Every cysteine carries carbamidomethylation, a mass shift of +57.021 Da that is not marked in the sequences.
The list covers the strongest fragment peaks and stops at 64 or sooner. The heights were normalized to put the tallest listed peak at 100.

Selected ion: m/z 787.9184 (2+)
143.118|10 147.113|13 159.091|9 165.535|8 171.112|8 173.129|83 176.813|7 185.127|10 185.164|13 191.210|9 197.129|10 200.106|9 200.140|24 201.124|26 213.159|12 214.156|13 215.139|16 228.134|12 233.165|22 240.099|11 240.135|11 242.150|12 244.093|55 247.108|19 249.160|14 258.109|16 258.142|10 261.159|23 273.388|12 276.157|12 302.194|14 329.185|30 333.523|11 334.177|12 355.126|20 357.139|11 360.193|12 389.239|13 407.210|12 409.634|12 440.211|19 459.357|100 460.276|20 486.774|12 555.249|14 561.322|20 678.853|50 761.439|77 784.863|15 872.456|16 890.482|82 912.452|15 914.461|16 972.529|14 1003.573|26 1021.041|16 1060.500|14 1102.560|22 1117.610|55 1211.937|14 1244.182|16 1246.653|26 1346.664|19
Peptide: SLQENLESLTALEK
Certainty: 0.99
Mods: none
Formula: C67H115N17O26
Precursor error: +1.5 ppm
Matched intensity: 57%
Neutral mass: 1573.822 Da
Residues whose order the peaks leave open: S1-L2, S8-L9
Matched peaks: {"147.113": "y1", "276.157": "y2", "389.239": "y3", "460.276": "y4", "561.322": "y5", "761.439": "y7", "890.482": "y8", "1003.573": "y9", "1117.610": "y10", "1246.653": "y11", "201.124": "b2", "329.185": "b3", "258.142": "y2-H2O", "678.853": "y12-H2O²⁺", "440.211": "b4-H2O", "555.249": "b5-NH3", "173.129": "a2", "185.127": "internal AL", "197.129": "internal LT-H2O", "200.140": "internal NL-CO", "214.156": "internal LQ-CO", "215.139": "internal LT", "228.134": "internal NL", "240.099": "internal QE-H2O", "242.150": "internal LQ", "244.093": "internal EN", "258.109": "internal QE"}

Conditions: The sample under study is from Homo sapiens. Experimental condition: strain: U2OS; material: whole cell lysate; method: SILAC (light vs heavy arginine), Q Exactive Top10 DDA. The spectra were recorded with HCD fragmentation.